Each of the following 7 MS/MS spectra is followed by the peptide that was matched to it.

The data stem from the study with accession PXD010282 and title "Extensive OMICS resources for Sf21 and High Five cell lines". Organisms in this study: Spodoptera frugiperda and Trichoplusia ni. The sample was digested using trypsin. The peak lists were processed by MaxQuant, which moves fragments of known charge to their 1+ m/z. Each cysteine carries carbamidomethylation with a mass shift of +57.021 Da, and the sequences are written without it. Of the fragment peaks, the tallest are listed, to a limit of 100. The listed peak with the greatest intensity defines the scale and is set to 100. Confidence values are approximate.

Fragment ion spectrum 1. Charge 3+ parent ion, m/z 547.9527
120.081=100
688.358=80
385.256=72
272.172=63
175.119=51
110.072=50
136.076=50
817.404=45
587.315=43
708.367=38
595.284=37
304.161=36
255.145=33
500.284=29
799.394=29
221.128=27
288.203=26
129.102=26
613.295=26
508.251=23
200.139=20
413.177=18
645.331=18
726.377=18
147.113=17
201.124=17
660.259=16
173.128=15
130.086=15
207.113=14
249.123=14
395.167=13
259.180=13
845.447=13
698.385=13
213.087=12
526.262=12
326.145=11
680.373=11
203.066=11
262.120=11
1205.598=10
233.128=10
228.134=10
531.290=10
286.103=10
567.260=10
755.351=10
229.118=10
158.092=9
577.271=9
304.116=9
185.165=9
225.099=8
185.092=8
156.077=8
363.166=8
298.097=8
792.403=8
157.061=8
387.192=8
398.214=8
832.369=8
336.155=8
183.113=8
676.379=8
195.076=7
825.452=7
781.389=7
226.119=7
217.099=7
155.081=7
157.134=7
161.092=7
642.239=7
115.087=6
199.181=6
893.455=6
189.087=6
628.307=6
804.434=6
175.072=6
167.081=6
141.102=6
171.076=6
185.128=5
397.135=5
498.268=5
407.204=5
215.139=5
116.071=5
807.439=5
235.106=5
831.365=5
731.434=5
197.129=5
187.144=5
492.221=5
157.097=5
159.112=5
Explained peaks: 175.119 (y1 +R) | 272.172 (y2 +P) | 385.256 (y3 +I) | 500.284 (y4 +D) | 587.315 (y5 +S) | 688.358 (y6 +T) | 817.404 (y7 +E) | 189.087 (b2 +ST) | 326.145 (b3 +H) | 413.177 (b4 +S) | 526.262 (b5 +I) | 613.295 (b6 +S) | 726.377 (b7 +L) | 825.452 (b8 +V) | 158.092 (y1-NH3) | 255.145 (y2-NH3) | 799.394 (y7-H2O) | 171.076 (b2-H2O) | 395.167 (b4-H2O) | 508.251 (b5-H2O) | 595.284 (b6-H2O) | 708.367 (b7-H2O) | 807.439 (b8-H2O) | 161.092 (a2) | 498.268 (a5) | 698.385 (a7) | 173.128 (internal SI-CO) | 175.072 (internal SD-CO) | 183.113 (internal SI-H2O) | 201.124 (internal SI) | 203.066 (internal SD) | 225.099 (internal HS) | 229.118 (internal VE) | 286.103 (internal TSD-H2O) | 304.116 (internal TSD) | 110.072 (imm(H))
Peptide call: STHSISLVETSDIPR [very high]
PTMs: none | Formula: C69H116N20O26 | Mass error: -0.4 ppm | Backbone bonds with an ion: 13 of 14 | Precursor neutral mass: 1640.836 Da

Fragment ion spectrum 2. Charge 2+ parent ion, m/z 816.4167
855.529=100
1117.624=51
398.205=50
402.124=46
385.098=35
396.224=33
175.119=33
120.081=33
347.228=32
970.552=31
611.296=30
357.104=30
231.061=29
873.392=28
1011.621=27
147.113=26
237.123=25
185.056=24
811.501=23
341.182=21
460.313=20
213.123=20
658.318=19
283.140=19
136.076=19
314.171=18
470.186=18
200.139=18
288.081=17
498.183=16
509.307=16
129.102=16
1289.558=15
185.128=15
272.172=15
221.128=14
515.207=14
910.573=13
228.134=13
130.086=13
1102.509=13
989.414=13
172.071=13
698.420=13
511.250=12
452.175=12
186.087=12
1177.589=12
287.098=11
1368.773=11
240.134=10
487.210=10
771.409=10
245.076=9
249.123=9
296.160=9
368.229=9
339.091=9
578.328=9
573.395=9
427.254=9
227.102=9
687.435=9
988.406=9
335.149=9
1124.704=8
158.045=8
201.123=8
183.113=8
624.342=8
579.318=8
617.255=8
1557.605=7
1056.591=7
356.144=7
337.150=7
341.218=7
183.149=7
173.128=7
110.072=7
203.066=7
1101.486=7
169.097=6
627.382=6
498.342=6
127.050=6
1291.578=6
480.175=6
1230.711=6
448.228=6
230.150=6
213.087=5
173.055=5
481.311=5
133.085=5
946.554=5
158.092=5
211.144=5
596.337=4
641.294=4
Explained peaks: 147.113 (y1 +K) | 347.228 (y3 +SL) | 460.313 (y4 +I) | 573.395 (y5 +L) | 687.435 (y6 +N) | 855.529 (y8 +PA) | 970.552 (y9 +D) | 1117.624 (y10 +F) | 1230.711 (y11 +I) | 231.061 (b2 +N(deam)D) | 288.081 (b3 +G) | 402.124 (b4 +N) | 515.207 (b5 +I) | 129.102 (y1-H2O) | 130.086 (y1-NH3) | 385.098 (b4-NH3) | 498.183 (b5-NH3) | 203.066 (a2) | 487.210 (a5) | 283.140 (internal PAN) | 287.098 (internal DGN) | 341.218 (internal NLI) | 396.224 (internal PANL) | 509.307 (internal PANLI) | 596.337 (internal PANLIS) | 120.081 (imm(F))
Peptide call: N(deam)DGNIFDPANLISLK [high]
PTMs: deamidation on N1 | Formula: C72H114N18O25 | Mass error: -0.9 ppm | Backbone bonds with an ion: 11 of 14 | Precursor neutral mass: 1630.819 Da

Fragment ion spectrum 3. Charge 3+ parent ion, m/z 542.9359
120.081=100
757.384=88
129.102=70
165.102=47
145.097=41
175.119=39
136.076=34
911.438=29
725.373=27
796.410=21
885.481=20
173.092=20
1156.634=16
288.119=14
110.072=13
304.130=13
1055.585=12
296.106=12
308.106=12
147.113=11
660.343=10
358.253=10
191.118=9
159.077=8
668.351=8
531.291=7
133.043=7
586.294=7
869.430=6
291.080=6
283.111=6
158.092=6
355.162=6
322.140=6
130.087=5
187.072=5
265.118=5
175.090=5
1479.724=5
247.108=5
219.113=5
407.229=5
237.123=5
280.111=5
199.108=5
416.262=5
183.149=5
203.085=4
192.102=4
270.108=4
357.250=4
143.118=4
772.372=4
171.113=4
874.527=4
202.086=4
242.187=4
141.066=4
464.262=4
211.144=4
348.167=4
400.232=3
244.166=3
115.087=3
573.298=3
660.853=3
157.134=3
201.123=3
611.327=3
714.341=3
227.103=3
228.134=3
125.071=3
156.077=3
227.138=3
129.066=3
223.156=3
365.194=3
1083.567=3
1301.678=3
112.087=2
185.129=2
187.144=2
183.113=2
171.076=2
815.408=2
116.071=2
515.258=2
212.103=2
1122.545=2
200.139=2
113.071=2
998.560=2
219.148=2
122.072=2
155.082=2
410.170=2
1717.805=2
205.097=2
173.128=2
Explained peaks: 175.119 (y1 +R) | 531.291 (y4 +QVE) | 757.384 (y6 +PE) | 885.481 (y7 +K) | 998.560 (y8 +L) | 1055.585 (y9 +G) | 1156.634 (y10 +T) | 1479.724 (y12 +CY) | 308.106 (b2 +FC) | 158.092 (y1-NH3) | 1301.678 (y11-H2O) | 280.111 (a2) | 304.130 (internal YTG-H2O) | 322.140 (internal YTG) | 355.162 (internal PEQ) | 112.087 (imm(R-NH3)) | 120.081 (imm(F)) | 133.043 (imm(C(cam))) | 136.076 (imm(Y))
Peptide call: FCYTGLKPEQVER [very high]
PTMs: only the fixed ones | Formula: C72H111N19O22S | Mass error: -0.8 ppm | Backbone bonds with an ion: 9 of 12 | Protein match: Aspartate aminotransferase (LOC118273610, A0A9R0EP19) | Precursor neutral mass: 1625.786 Da

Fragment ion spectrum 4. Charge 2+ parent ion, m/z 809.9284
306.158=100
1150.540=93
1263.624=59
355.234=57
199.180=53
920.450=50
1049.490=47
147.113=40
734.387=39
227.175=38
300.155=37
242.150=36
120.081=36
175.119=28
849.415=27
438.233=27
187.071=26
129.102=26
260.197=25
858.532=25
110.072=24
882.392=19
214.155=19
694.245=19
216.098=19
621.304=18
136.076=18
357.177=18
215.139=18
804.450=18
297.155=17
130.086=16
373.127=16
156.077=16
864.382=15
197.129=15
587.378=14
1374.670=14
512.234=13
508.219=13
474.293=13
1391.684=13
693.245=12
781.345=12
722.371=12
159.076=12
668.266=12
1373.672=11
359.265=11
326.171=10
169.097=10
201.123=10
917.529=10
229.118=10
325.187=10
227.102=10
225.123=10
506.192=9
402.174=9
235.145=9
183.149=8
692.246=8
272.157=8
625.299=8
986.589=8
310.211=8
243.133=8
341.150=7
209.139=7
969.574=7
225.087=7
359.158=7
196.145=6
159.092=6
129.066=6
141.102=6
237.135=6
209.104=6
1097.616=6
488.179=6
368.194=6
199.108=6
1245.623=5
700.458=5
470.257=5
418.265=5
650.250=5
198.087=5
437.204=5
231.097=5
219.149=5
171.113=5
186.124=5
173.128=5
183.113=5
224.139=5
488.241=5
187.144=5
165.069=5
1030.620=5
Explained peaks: 175.119 (y1 +R) | 306.158 (y2 +M) | 508.219 (y4 +SD) | 621.304 (y5 +L) | 734.387 (y6 +I) | 849.415 (y7 +D) | 920.450 (y8 +A) | 1049.490 (y9 +E) | 1150.540 (y10 +T) | 1263.624 (y11 +L) | 1391.684 (y12 +Q) | 227.175 (b2 +IL) | 355.234 (b3 +Q) | 1245.623 (y11-H2O) | 1373.672 (y12-H2O) | 199.180 (a2) | 300.155 (internal ADI) | 1374.670 (y12-H2O 13C)
Peptide call: ILQLTEADILSDMR isolated at M+1 [very high]
PTMs: none | Formula: C69H120N18O24S | Backbone bonds with an ion: 11 of 13 | Precursor neutral mass: 1617.842 Da (M+1 peak)

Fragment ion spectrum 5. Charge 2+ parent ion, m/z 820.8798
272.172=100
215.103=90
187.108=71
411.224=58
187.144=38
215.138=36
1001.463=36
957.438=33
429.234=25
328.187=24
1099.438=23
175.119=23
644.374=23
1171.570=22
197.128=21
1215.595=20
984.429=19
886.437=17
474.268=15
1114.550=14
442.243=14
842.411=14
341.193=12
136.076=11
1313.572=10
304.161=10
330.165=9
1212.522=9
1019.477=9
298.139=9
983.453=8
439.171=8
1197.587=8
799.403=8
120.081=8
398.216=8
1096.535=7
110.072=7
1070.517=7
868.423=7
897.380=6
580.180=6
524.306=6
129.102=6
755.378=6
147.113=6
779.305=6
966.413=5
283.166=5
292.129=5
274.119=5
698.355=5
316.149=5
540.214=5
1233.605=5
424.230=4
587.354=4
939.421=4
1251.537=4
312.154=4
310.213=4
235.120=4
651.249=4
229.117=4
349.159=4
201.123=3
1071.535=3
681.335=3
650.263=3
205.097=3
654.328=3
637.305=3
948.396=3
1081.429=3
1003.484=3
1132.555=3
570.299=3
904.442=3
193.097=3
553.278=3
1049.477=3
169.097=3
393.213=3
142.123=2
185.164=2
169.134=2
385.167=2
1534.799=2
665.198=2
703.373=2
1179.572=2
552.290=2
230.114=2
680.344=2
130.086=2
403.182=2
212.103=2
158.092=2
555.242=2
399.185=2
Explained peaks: 175.119 (y1 +R) | 272.172 (y2 +P) | 439.171 (y3 +S(ph)) | 540.214 (y4 +T) | 897.380 (y7 +TQQ) | 1099.438 (y9 +DS) | 1212.522 (y10 +I) | 1313.572 (y11 +T) | 215.103 (b2 +DV) | 328.187 (b3 +I) | 429.234 (b4 +T) | 158.092 (y1-NH3) | 341.193 (y3-H3PO4) | 442.243 (y4-H3PO4) | 570.299 (y5-H3PO4) | 650.263 (y5-H2O) | 651.249 (y5-NH3) | 698.355 (y6-H3PO4) | 779.305 (y6-NH3) | 799.403 (y7-H3PO4) | 886.437 (y8-H3PO4) | 966.413 (y8-H2O) | 1001.463 (y9-H3PO4) | 1081.429 (y9-H2O) | 1114.550 (y10-H3PO4) | 1215.595 (y11-H3PO4) | 411.224 (b4-H2O) | 524.306 (b5-H2O) | 187.108 (a2) | 187.144 (internal IT-CO) | 197.128 (internal IT-H2O) | 201.123 (internal ID-CO) | 212.103 (internal TQ-H2O) | 215.138 (internal IT) | 229.117 (internal ID) | 230.114 (internal TQ) | 298.139 (internal IDS-H2O) | 312.154 (internal TID-H2O) | 316.149 (internal IDS) | 330.165 (internal TID)
Peptide call: DVITIDSTQQTS(ph)PR [very high]
PTMs: phosphorylation on S12 | Formula: C64H110N19O29P | Mass error: -0.2 ppm | Backbone bonds with an ion: 9 of 13 | Precursor neutral mass: 1639.745 Da

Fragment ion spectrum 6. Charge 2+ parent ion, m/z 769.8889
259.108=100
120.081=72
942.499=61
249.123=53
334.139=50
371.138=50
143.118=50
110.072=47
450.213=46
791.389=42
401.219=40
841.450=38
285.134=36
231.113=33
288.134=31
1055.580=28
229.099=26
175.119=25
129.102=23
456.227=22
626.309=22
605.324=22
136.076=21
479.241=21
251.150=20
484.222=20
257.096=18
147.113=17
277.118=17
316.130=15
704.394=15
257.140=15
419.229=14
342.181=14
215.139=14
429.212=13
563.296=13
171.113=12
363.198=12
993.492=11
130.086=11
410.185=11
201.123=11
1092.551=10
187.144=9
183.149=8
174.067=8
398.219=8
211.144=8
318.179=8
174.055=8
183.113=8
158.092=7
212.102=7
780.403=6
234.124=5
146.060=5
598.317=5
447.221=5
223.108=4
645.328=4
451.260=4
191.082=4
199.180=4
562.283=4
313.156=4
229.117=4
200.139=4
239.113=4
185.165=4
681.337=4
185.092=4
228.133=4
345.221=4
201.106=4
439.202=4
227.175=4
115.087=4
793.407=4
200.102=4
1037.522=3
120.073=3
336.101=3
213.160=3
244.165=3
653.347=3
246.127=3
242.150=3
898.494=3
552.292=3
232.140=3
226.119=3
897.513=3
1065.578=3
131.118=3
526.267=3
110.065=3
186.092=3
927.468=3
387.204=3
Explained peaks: 313.156 (y2 +FF) | 450.213 (y3 +H) | 563.296 (y4 +L) | 791.389 (y6 +PM) | 993.492 (y8 +TT) | 1092.551 (y9 +V) | 277.118 (b2 +EF) | 334.139 (b3 +G) | 447.221 (b4 +I) | 259.108 (b2-H2O) | 316.130 (b3-H2O) | 429.212 (b4-H2O) | 249.123 (a2) | 419.229 (a4) | 318.179 (internal FGI) | 342.181 (internal PML) | 398.219 (internal LHF) | 479.241 (internal PMLH) | 626.309 (internal PMLHF) | 110.072 (imm(H)) | 120.081 (imm(F))
Peptide call: EFGIVTTPMLHFF [very high]
PTMs: none | Formula: C75H107N15O18S | Mass error: -0.4 ppm | Backbone bonds with an ion: 8 of 12 | Precursor neutral mass: 1537.763 Da

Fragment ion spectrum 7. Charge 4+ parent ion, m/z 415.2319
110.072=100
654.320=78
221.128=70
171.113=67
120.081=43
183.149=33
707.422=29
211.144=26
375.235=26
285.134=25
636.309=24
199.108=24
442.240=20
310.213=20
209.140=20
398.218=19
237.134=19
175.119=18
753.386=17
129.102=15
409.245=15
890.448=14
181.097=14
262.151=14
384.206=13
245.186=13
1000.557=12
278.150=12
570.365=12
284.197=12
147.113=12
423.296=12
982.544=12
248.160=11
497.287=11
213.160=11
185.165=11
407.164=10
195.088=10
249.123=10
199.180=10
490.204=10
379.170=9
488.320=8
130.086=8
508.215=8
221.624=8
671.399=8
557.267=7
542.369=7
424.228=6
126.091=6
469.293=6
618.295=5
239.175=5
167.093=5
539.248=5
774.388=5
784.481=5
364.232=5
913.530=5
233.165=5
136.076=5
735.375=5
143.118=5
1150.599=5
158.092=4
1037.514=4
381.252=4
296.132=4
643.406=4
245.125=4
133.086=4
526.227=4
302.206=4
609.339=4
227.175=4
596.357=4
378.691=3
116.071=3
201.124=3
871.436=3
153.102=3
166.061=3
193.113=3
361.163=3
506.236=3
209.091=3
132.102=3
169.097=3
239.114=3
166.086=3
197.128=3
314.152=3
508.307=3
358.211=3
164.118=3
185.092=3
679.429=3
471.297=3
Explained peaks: 147.113 (y1 +K) | 248.160 (y2 +T) | 193.113 (y3²⁺ +H) | 442.240 (y4 +G) | 221.624 (y4²⁺) | 557.267 (y5 +D) | 654.320 (y6 +P) | 753.386 (y7 +V) | 890.448 (y8 +H) | 1037.514 (y9 +F) | 1150.599 (y10 +L) | 384.206 (y10³⁺) | 199.108 (b2 +PT) | 409.245 (b4 +PL) | 508.307 (b5 +V) | 129.102 (y1-H2O) | 130.086 (y1-NH3) | 116.071 (y2-NH3²⁺) | 424.228 (y4-H2O) | 636.309 (y6-H2O) | 735.375 (y7-H2O) | 181.097 (b2-H2O) | 278.150 (b3-H2O) | 171.113 (a2) | 381.252 (a4) | 167.093 (internal GH-CO) | 183.149 (internal PL-CO) | 185.165 (internal LV-CO) | 195.088 (internal GH) | 197.128 (internal VP) | 209.140 (internal HV-CO) | 211.144 (internal PL) | 213.160 (internal LV) | 237.134 (internal HV) | 239.114 (internal HT) | 285.134 (internal FH) | 296.132 (internal GHT) | 310.213 (internal PLV) | 398.218 (internal LFH) | 407.164 (internal PDGH) | 423.296 (internal PLVL) | 497.287 (internal VLFH) | 508.215 (internal PDGHT) | 570.365 (internal PLVLF) | 707.422 (internal PLVLFH) | 110.072 (imm(H)) | 120.081 (imm(F))
Peptide call: PTPLVLFHVPDGHTK [very high]
PTMs: none | Formula: C78H120N20O20 | Mass error: -0.2 ppm | Backbone bonds with an ion: 12 of 14 | Precursor neutral mass: 1656.898 Da